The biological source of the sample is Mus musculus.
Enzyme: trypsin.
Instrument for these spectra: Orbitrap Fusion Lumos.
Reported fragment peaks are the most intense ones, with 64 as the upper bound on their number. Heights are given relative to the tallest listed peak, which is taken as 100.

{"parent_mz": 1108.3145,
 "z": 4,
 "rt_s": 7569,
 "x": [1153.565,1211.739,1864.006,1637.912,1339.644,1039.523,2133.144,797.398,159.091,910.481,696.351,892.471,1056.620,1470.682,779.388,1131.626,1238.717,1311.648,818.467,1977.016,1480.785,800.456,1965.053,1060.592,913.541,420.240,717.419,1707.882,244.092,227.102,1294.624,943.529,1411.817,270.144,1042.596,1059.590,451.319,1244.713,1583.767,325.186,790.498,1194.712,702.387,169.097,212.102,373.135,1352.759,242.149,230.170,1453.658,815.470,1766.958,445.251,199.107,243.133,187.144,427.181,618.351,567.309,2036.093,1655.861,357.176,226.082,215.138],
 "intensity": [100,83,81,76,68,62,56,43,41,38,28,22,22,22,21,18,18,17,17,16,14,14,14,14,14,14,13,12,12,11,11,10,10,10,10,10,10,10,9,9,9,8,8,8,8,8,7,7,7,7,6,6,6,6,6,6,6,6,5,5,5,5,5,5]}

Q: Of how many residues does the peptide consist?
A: Number of residues: 33.

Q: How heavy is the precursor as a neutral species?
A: (m/z − 1.00728) × 4 = 4429.229 Da.

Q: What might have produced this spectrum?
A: (tmtpro)-DFETLENWMLQTLNEEPATPEPEAEPPRAPELK(tmtpro) [high]

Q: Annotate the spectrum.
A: 159.091 imm W | 169.097 int. PA | 187.144 int. TL-CO | 199.107 int. TP | 215.138 int. TL | 226.082 int. EN-H2O | 227.102 int. EP | 242.149 int. LQ | 243.133 int. LE | 244.092 int. EN | 270.144 int. PAT | 357.176 int. LEN | 373.135 int. NEE | 420.240 b1 | 427.181 int. EEPA | 451.319 y1 | 567.309 b2 | 696.351 b3 | 779.388 b4-H2O | 790.498 y4 | 797.398 b4 | 892.471 b5-H2O | 910.481 b5 | 1039.523 b6 | 1153.565 b7 | 1194.712 y8-NH3 | 1211.739 y8 | 1311.648 a8 | 1339.644 b8 | 1411.817 y10 | 1453.658 b9-NH3 | 1470.682 b9 | 1480.785 y24^2+ | 1583.767 b10 | 1637.912 y12 | 1766.958 y13 | 1864.006 y14 | 1965.053 y15 | 2036.093 y16 | 2133.144 y17
Likely also present: (tmtpro)-AQNVTLEAILQNATSDNPVVQLSAVQAAR (3+), giving 445.251 y4 | 618.351 b3 | 702.387 y7 | 717.419 b4 | 815.470 y8 | 818.467 b5 | 943.529 y9 | 1042.596 y10 | 1060.592 b7 | 1131.626 b8 | 1238.717 y12 | 1244.713 b9 | 1352.759 y13 | 1655.861 y16